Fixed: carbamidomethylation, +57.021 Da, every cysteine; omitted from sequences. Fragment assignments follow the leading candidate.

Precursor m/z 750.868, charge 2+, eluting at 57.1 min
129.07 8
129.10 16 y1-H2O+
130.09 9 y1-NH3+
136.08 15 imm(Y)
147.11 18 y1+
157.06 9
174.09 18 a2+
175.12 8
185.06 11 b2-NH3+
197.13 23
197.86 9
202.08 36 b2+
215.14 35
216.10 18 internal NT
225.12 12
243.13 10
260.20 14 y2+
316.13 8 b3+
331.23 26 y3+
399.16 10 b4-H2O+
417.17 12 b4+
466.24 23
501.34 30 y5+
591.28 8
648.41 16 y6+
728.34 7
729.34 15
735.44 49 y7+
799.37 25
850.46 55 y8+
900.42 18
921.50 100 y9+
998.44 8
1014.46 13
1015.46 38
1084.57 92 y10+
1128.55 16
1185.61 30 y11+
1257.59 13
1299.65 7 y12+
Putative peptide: NSNTYADSFGLALK
Certainty: 99%
Modified residues: none | Calculated monoisotopic mass: 1499.7256 Da | Matched intensity: 67% | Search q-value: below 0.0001 | Observed mass: 1499.721 Da | Order not shown by the fragments: N1-S2, G10-L11

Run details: In terms of species, the sample is from Schistosoma mansoni. Recorded for this sample: material: esophageal fragment of adult worm; time: adult, 45 days after mouse infection. Protease used: trypsin. Acquisition was done on Q Exactive HF.